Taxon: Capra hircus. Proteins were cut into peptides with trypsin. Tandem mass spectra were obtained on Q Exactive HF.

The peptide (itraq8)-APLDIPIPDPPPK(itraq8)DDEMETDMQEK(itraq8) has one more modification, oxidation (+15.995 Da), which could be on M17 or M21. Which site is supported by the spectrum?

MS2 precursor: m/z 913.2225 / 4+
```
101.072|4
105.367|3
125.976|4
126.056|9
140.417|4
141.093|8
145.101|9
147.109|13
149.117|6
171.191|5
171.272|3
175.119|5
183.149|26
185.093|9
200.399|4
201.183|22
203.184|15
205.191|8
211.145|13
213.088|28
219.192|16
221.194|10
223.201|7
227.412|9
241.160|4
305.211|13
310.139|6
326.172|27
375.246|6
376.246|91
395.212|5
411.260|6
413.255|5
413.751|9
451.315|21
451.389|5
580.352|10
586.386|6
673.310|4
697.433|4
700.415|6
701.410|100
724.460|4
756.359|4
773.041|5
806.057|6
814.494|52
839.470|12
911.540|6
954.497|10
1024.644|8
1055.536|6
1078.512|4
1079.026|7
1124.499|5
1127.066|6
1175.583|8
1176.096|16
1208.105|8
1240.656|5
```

The site turns out to be M17: (itraq8)-APLDIPIPDPPPK(itraq8)DDEM(ox)ETDMQEK(itraq8). Fits M17, not M21: y4 at 839.470, y5 at 954.497 and y6 at 1055.536.

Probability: 0.98
Explained peaks: 101.072 is immonium Q, 183.149 is int(PL-CO), 185.093 is int(PD-CO), 211.145 is int(PL), 213.088 is int(PD), 305.211 is tag ion, 310.139 is int(PDP), 326.172 is int(PLD), 376.246 is b1, 451.315 is y1, 580.352 is y2, 586.386 is b3, 701.410 is b4, 724.460 is int(PPPK(itraq8)), 773.041 is y14+++, 814.494 is b5, 839.470 is y4, 911.540 is b6, 954.497 is y5, 1024.644 is b7, 1055.536 is y6